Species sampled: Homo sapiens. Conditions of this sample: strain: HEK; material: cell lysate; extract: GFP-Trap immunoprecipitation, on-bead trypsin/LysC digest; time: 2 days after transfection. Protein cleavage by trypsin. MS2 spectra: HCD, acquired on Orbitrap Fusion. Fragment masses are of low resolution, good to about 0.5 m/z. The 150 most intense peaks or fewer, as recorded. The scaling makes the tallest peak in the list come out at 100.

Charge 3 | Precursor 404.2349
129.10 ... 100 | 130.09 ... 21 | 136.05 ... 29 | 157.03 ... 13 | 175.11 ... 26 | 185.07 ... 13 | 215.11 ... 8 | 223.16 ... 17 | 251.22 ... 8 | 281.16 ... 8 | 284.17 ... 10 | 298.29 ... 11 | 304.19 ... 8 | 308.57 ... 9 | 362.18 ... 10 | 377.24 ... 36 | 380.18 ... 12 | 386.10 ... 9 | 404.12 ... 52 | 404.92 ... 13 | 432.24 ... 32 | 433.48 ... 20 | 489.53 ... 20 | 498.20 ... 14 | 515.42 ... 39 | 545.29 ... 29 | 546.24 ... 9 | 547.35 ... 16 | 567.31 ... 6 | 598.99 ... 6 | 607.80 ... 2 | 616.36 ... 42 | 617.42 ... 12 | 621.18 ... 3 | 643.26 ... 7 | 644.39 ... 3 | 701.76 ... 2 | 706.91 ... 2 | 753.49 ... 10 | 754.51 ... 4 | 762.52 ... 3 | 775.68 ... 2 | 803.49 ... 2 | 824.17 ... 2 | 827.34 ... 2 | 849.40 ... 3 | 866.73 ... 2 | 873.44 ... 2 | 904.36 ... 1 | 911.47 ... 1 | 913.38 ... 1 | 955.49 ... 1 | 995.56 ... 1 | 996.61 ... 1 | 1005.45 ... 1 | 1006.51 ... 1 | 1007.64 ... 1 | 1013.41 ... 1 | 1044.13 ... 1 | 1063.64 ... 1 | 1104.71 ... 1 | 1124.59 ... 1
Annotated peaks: 175.11 (y1 +R) | 304.19 (y2 +E) | 432.24 (y3 +K) | 545.29 (y4 +I) | 616.36 (y5 +A) | 308.57 (y5^2) | 753.49 (y6 +H) | 377.24 (y6^2) | 995.56 (y8 +EL) | 498.20 (y8^2) | 298.29 (b5^2) | 223.16 (b6^3 +A) | 157.03 (y1-H2O) | 849.40 (y7-NH3) | 567.31 (a5) | 546.24 (y4 isotope) | 617.42 (y5 isotope) | 754.51 (y6 isotope)
Proposed sequence: SKELHAIKER (99%)
Modified residues: none
Chemical formula: C52H91N17O16
Monoisotopic mass: 1209.6830 Da
Backbone bonds with an ion: 7 of 9
From protein: Probable ATP-dependent RNA helicase DDX23 (DDX23, Q9BUQ8)
Location: 244-253
Protein's organism: Homo sapiens
Order not shown by the fragments: S1-K2, E3-L4